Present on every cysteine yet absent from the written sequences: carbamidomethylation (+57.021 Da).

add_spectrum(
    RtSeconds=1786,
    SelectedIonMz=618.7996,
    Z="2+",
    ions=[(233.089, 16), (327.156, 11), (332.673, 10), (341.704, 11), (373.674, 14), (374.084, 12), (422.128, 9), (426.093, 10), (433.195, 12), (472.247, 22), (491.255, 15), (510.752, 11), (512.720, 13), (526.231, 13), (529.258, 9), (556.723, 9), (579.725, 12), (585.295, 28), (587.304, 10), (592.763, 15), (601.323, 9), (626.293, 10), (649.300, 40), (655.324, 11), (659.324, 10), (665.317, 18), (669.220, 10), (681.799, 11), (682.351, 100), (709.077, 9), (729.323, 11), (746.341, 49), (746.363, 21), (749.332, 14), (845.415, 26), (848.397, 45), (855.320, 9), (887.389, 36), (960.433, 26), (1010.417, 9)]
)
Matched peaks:
y6-CH4SO 682.35
y6 746.34
y5 649.30
y5-CH4SO 585.30
y7-CH4SO 845.42
y8-CH4SO 960.43
b4 491.26
y6^2 373.67
y8^2 512.72
y6-NH3 729.32
Best hit: VIDYPPETM[Oxidation]R
Probability correct: 90%
Molecular formula: C54H85N13O18S; Monoisotopic mass: 1235.5856 Da; Error: -0.8 ppm; Backbone bonds with an ion: 3 of 9; From protein: Natterin-3-like (LOC116054306, A0A8C9Z4G4); Residues whose order the peaks leave open: V1-I2, D3-Y4, P6-R10

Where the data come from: The study characterises the proteome of rainbow trout coelomic fluid and looks for proteins that explain why salmonid eggs stay viable after ovulation. Coelomic fluid from three salmonid species was compared with ovarian fluid from non-salmonid fishes. Rainbow trout coelomic fluid was also fractionated by gel filtration and anion exchange, and the fractions that preserved egg viability were analysed. The proteins underwent trypsin digestion. MS used: timsTOF Pro.